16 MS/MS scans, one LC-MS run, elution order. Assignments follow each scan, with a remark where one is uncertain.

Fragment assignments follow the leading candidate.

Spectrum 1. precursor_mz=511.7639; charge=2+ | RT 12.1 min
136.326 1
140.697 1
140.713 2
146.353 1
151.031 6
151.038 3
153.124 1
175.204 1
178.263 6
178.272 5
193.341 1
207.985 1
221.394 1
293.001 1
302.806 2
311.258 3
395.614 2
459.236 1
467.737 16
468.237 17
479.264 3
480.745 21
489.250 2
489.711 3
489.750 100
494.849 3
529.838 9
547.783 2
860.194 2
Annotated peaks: none made
Peptide call: no reliable match

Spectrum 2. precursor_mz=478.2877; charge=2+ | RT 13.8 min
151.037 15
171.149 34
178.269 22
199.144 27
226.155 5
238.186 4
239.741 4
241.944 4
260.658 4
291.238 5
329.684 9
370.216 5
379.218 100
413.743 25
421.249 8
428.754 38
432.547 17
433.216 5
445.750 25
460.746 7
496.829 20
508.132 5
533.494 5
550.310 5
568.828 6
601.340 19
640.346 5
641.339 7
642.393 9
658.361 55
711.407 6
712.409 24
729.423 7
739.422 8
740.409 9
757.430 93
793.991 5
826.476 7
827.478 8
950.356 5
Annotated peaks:
m/z 601.340: y(5)
m/z 658.361: y(6) +G
m/z 329.684: y(6) 2+
m/z 757.430: y(7) +V
m/z 379.218: y(7) 2+
m/z 428.754: y(8) 2+ +V
m/z 199.144: b(2) +VV
m/z 712.409: b(7)
m/z 226.155: y(2)-H2O
m/z 640.346: y(6)-H2O
m/z 641.339: y(6)-NH3
m/z 739.422: y(7)-H2O
m/z 740.409: y(7)-NH3
m/z 370.216: y(7)-H2O 2+
m/z 171.149: a(2)
Peptide call: VVVGSRNPK (95%)

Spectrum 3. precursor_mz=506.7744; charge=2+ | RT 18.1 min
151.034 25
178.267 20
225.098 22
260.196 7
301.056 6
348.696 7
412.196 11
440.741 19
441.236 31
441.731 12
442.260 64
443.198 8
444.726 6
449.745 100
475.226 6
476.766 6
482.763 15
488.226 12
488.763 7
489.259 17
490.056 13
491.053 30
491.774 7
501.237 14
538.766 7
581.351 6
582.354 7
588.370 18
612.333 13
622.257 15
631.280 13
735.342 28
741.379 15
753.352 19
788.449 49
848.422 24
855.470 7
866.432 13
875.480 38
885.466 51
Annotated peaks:
m/z 260.196: y(2) +LK
m/z 588.370: y(5) +SQI
m/z 788.449: y(7) +AE
m/z 875.480: y(8) +S
m/z 225.098: b(2) +HS
m/z 753.352: b(7)
m/z 866.432: b(8) +L
m/z 622.257: b(6)-H2O
m/z 735.342: b(7)-H2O
m/z 848.422: b(8)-H2O
Peptide call: HSAESQILK (95%)

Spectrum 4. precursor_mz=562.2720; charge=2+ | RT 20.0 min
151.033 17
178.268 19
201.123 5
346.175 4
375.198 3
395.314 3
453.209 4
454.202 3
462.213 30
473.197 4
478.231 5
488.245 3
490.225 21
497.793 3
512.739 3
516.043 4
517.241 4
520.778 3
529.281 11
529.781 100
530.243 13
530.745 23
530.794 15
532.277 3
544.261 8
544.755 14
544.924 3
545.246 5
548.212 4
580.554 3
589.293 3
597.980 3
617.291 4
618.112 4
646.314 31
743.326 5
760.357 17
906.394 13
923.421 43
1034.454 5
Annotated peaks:
m/z 375.198: y(3) +NNK
m/z 490.225: y(4) +D
m/z 589.293: y(5) +V
m/z 646.314: y(6) +G
m/z 760.357: y(7) +N
m/z 923.421: y(8) +Y
m/z 462.213: y(8) 2+
m/z 512.739: y(9) 2+ +T
m/z 201.123: b(2) +VT
m/z 478.231: b(4) +YN
m/z 473.197: y(4)-NH3
m/z 743.326: y(7)-NH3
m/z 906.394: y(8)-NH3
m/z 453.209: y(8)-H2O 2+
m/z 346.175: b(3)-H2O
m/z 517.241: b(5)-H2O
m/z 617.291: b(6)-NH3
Peptide call: VTYNGVDNNK (99%)

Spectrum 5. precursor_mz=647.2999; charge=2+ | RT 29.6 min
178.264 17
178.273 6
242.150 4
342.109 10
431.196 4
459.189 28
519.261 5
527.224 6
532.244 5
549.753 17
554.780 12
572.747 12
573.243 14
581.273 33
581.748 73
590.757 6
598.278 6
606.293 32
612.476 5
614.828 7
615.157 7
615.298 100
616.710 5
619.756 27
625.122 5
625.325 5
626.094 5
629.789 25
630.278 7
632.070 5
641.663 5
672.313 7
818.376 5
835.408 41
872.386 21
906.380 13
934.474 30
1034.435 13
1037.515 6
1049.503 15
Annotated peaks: none made
Peptide call: no reliable match

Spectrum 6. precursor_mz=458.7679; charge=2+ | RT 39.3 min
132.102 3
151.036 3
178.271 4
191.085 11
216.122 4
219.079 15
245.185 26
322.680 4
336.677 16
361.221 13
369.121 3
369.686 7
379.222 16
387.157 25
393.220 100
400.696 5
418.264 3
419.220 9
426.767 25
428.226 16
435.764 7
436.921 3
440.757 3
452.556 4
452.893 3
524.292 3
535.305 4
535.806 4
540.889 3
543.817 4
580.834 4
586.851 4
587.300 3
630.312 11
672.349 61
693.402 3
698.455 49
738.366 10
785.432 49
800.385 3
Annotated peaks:
m/z 132.102: y(1) +L
m/z 245.185: y(2) +L
m/z 698.455: y(6)
m/z 219.079: b(2) +M(+15.99)A
m/z 672.349: b(6)
m/z 336.677: b(6) 2+
m/z 785.432: b(7) +L
m/z 393.220: b(7) 2+
m/z 191.085: a(2)
m/z 426.767: parent-CH4SO 2+
Peptide call: M(+15.99)APRTVLL (55%); else M(+15.99)APRSLLL (20%); else something unlisted (25%)

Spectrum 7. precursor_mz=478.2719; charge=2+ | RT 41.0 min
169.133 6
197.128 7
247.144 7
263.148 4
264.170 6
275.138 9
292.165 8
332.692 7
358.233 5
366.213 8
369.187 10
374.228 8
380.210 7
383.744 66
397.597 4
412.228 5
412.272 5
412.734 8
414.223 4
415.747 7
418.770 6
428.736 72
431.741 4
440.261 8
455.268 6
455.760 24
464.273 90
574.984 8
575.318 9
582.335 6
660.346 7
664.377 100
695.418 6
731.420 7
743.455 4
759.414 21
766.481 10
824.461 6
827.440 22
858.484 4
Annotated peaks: none made
Peptide call: not identified

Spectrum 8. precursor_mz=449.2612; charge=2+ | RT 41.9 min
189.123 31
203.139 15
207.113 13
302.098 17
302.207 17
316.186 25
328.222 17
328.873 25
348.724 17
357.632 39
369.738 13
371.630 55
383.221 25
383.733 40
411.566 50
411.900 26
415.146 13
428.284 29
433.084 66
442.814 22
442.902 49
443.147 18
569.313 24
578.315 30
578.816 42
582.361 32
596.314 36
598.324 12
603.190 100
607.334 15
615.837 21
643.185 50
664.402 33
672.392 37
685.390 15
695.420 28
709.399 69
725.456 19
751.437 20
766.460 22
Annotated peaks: none made
Peptide call: unidentified

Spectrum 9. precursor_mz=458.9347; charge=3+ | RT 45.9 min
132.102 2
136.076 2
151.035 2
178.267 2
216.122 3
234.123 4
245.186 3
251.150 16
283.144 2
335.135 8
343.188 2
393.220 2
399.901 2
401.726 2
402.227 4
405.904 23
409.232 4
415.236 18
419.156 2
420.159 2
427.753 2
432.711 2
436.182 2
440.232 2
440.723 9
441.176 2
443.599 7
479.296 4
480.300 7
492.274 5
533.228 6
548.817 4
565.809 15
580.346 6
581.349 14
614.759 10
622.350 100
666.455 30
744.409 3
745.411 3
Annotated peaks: none made
Peptide call: no confident match

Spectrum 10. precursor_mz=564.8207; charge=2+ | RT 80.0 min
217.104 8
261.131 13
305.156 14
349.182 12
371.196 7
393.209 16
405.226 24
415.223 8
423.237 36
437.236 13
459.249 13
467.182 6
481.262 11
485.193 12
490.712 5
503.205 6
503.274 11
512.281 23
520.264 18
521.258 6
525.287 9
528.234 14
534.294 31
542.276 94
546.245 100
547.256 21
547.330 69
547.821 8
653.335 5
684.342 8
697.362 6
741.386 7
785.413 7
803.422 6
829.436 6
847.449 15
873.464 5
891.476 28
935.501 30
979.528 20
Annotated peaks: none made
Peptide call: unidentified

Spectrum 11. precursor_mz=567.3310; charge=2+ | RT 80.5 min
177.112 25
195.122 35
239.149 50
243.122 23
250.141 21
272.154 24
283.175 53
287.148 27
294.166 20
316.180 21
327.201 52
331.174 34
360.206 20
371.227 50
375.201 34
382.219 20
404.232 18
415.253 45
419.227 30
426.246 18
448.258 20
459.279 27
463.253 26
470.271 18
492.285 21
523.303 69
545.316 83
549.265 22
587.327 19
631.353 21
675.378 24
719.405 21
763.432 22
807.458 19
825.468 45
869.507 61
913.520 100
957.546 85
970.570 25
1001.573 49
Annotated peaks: none made
Peptide call: no peptide assigned

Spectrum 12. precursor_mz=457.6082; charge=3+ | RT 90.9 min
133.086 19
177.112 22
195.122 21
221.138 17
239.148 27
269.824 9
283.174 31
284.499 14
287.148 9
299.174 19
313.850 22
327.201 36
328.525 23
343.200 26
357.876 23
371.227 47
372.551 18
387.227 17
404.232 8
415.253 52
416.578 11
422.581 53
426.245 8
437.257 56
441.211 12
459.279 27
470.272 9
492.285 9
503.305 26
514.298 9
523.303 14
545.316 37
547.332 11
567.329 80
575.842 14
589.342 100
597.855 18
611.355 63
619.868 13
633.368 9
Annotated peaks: none made
Peptide call: no peptide assigned

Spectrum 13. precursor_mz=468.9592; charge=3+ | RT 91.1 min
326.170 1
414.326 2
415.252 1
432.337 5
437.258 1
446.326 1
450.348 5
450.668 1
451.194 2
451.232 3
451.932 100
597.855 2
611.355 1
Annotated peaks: none made
Peptide call: unknown

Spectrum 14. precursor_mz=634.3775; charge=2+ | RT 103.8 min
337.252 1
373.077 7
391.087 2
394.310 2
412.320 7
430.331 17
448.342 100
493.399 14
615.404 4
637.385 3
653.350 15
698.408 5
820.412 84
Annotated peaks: none made
Peptide call: none found

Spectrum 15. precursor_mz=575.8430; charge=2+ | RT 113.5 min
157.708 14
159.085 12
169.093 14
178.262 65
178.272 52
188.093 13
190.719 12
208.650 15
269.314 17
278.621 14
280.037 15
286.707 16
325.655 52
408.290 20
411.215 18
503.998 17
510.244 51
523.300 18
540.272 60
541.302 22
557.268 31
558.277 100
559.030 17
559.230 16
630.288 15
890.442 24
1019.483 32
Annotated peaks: none made
Peptide call: unidentified

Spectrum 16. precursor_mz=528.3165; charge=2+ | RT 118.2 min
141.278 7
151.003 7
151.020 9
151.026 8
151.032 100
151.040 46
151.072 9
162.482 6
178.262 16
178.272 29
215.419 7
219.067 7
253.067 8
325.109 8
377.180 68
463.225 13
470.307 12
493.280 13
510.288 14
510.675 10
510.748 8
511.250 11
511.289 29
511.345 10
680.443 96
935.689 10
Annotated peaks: none made
Peptide call: no reliable match

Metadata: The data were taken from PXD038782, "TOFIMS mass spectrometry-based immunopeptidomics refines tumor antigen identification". Species sampled: Homo sapiens. The study implements ion mobility timsTOF mass spectrometry for immunopeptidomics of HLA-presented peptides and compares it with orbitrap-based immunopeptidomics on benign and malignant primary samples of solid tissue and hematological origin. Benign tissue immunopeptidomes were used to build reference databases and to identify tumor antigens. HLA class I and II immunoaffinity purification (W6/32, Tü39, L243); peptides analysed in technical replicates on nanoElute-timsTOF Pro in PASEF mode with CID, or on Ultimate 3000-Orbitrap Fusion Lumos with CID/HCD, 90 min gradient. Recorded for this sample: extract: HLA ligand immunoaffinity purification; method: Orbitrap Fusion Lumos DDA. No protease digestion was performed before the peptides were measured. The experiment used CID for fragmentation.